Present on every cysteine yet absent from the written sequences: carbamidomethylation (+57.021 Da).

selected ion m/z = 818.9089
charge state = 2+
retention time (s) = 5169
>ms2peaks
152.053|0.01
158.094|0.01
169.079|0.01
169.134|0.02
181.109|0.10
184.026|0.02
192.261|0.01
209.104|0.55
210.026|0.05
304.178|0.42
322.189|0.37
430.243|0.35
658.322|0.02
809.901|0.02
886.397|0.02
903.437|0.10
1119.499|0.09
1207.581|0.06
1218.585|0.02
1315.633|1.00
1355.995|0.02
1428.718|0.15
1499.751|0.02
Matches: {"HAIPVTDTAWDPTGR": 0.50, "HALPVTDTAWDPTGR": 0.50}
Leucine and isoleucine cannot be told apart here.
Labelled peaks for the leading candidate:
y4: 430.243
y8: 903.437
y11: 1218.585
y12: 1315.633
y12^2+: 658.322
y13: 1428.718
y14: 1499.751
b2: 209.104
b3: 322.189
b11: 1207.581
y1-17: 158.094
b3-18: 304.178
a2: 181.109
precursor-18^2+: 809.901

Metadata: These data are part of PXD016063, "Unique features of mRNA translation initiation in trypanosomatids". The study's record names Leishmania tarentolae and Trypanosoma cruzi strain CL Brener. The digestion used trypsin. Instrument of acquisition: Q Exactive.